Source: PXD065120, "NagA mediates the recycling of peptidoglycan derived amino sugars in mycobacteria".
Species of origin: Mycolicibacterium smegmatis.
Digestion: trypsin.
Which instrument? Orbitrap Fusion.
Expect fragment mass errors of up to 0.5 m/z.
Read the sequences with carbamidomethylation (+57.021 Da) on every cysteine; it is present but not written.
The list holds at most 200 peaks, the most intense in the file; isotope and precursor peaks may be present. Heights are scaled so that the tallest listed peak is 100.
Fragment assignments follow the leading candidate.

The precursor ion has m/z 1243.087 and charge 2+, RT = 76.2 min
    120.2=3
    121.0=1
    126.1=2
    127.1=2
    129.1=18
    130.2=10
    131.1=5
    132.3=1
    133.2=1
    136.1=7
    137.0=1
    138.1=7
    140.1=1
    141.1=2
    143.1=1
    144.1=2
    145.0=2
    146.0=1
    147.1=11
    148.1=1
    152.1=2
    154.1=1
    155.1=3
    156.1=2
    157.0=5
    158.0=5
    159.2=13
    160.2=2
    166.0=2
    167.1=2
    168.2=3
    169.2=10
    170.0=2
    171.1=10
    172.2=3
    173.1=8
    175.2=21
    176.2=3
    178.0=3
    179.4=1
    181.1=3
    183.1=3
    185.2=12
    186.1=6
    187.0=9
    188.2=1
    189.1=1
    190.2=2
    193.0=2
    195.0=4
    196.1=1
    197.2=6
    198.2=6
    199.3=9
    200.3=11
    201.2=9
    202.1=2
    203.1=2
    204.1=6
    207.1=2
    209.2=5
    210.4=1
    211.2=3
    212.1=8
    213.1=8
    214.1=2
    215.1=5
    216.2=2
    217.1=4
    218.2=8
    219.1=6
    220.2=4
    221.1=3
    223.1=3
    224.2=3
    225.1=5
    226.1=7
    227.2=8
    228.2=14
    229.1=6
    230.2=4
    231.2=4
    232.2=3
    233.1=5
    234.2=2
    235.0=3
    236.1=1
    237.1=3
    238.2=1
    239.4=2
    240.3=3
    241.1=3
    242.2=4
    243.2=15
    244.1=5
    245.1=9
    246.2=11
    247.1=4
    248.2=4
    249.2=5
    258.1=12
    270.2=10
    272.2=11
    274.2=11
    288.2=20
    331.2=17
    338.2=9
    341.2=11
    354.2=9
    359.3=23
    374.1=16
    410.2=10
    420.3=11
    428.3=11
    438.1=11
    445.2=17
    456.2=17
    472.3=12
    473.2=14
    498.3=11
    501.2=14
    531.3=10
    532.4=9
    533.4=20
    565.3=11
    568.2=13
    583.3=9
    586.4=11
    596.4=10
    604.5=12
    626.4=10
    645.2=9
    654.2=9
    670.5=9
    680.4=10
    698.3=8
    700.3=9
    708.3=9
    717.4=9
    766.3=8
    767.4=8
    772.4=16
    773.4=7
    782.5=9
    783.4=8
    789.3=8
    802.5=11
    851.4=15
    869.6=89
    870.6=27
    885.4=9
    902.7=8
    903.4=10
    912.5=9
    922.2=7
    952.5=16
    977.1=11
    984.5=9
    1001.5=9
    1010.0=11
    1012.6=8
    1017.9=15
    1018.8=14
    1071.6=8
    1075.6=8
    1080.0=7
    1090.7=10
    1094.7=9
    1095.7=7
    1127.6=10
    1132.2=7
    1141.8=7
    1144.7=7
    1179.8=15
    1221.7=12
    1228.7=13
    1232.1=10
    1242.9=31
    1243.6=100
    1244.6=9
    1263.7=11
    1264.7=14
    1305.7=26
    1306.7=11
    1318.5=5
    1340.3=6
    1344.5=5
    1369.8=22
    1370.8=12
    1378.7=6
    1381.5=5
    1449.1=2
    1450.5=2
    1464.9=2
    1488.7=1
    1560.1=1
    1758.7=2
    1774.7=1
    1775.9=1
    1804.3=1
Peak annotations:
147.1  y1
218.2  y2
420.3  y4
533.4  y5
604.5  y6
772.4  y8
869.6  y9
1144.7  y11
1369.8  y13
203.1  b2
374.1  b4
473.2  b5
802.5  b8
129.1  y1-H2O
288.2  y3-NH3
1127.6  y11-NH3
185.2  b2-H2O
456.2  b5-NH3
568.2  b6-H2O
698.3  b7-NH3
175.2  a2
445.2  a5
586.4  b6 or y6-H2O
159.2  immonium W
773.4  y8 M+1
870.6  y9 M+1
1370.8  y13 M+1
Suggested sequence: SDNGVLESWQPQQM(+15.99)PPAALDSAK (high)
Chemical formula: C106H165N29O38S
Calculated mass: 2484.1591 Da
Intensity explained: 26%
Organism: Mycolicibacterium smegmatis
Order not shown by the fragments: S1-D2, N3-G4, L6-S8, W9-Q10, P11-Q12, Q13-M14, P16-A17, D20-S21